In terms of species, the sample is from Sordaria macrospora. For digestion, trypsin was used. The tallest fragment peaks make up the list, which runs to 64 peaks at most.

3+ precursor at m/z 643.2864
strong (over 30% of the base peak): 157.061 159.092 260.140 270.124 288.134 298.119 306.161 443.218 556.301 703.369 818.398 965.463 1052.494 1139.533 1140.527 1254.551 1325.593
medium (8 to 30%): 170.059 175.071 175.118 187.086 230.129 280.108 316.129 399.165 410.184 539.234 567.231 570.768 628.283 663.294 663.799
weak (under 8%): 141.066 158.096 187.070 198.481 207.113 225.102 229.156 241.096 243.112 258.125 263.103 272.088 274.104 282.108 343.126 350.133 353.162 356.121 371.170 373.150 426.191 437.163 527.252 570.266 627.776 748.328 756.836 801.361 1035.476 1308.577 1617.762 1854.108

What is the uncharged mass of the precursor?
First m/z − 1.00728, then × 3: 1926.837 Da.

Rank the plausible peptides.
EWTWADSSFDFIHMR
Certainty: almost certain
Runners-up: none in contention

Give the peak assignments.
288.134 is a2, 159.092 is imm(W), 443.218 is y3, 818.398 is y6, 703.369 is y5, 965.463 is y7, 1325.593 is y11, 1052.494 is y8, 1254.551 is y10, 556.301 is y4, 298.119 is b2-H2O, 157.061 is int SS-H2O, 306.161 is y2, 1139.533 is y9, 175.118 is y1, 316.129 is b2, 399.165 is b3-H2O, 230.129 is int WA-CO, 175.071 is int SS, 663.294 is y11²⁺, 350.133 is int SFD, 187.070 is int AD, 258.125 is int WA, 627.776 is y10²⁺, 263.103 is int FD, 570.266 is y9²⁺, 373.150 is int WAD, 801.361 is y6-NH3, 437.163 is int DSSF, 426.191 is y3-NH3, 1035.476 is y8-NH3, 274.104 is int ADS, 1308.577 is y11-NH3

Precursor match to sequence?
A theoretical m/z of 643.2859 puts the error at +0.8 ppm.

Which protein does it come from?
Methyltransferase (SMACR_08783, A0A8S8ZKI3), residues 187 to 201.

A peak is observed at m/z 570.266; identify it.
m/z 570.266: y9²⁺, the last 9 residues (SSFDFIHMR), charge 2+.